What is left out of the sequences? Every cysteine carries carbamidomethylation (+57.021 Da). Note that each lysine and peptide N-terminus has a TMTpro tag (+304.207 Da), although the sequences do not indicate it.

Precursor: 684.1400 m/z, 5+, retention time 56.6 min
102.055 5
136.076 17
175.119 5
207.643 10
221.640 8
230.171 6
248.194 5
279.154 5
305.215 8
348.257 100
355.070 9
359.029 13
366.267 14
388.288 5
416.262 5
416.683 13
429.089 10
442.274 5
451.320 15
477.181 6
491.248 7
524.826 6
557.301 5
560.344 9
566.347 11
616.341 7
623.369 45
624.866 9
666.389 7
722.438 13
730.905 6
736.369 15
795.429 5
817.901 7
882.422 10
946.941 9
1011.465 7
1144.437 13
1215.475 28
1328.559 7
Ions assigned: 175.119 = y1, 416.262 = y3, 616.341 = y5, 524.826 = y6 2+, 560.344 = y7 2+, 624.866 = y8 2+, 442.274 = b1, 221.640 = b1 2+, 557.301 = b2, 279.154 = b2 2+, 416.683 = b4 2+, 736.369 = b9 2+, 491.248 = b9 3+, 817.901 = b10 2+, 882.422 = b11 2+, 946.941 = b12 2+, 1011.465 = b13 2+, 102.055 = immonium E, 136.076 = immonium Y, 305.215 = cleaved tag
Sequence: HDCDLLREQYEEEM(ox)EAKAELQR (prob. 99%)
Modified residues: oxidation on M14
Molecular formula: C131[13C]14H232N36[15N]4O50S2
Calculated monoisotopic mass: 3415.6633 Da
Precursor mass error: +0.1 ppm
Explained intensity: 33%
Backbone bonds with an ion: 14 of 21
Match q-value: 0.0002
Protein: Myosin-6 (Myh6, Q02566)
Species: Mus musculus
Measured neutral mass: 3415.664 Da
Order not fixed by the main ion series: C3-D4, L5-Q9, A18-E19, L20-Q21

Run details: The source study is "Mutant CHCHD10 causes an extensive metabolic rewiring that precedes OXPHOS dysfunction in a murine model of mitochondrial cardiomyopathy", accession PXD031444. The analysed material came from Mus musculus. Recorded for this sample: material: heart. Enzyme used for proteolysis: trypsin. Acquisition details: instrument Orbitrap Fusion Lumos, fragmentation HCD.